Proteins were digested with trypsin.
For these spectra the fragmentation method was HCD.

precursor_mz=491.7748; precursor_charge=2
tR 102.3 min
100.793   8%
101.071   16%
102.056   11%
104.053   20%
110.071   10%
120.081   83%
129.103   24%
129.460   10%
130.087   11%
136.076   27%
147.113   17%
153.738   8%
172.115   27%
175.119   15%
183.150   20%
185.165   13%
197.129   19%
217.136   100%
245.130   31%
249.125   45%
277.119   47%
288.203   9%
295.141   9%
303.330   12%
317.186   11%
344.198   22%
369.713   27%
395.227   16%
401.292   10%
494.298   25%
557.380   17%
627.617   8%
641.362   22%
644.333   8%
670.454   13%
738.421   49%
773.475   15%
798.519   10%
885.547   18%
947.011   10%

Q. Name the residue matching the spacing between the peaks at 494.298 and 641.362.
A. The gap amounts to 147.064; the matching residue is phenylalanine (F) at residue mass 147.068.

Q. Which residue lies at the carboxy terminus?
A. K, lysine.

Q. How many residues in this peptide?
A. 8 residues long.

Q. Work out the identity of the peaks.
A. 104.053 -> M immonium; 120.081 -> F immonium; 129.103 -> y1-H2O; 130.087 -> y1-NH3; 147.113 -> y1; 217.136 -> a2; 245.130 -> b2; 249.125 -> int(FT); 344.198 -> int(PFV); 369.713 -> y6 2+; 395.227 -> y3; 494.298 -> y4; 641.362 -> y5; 738.421 -> y6

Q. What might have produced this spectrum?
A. MIPFVFTK [99%]

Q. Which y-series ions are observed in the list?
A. y1, y3, y4, y5 and y6.

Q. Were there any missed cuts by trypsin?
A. It has none.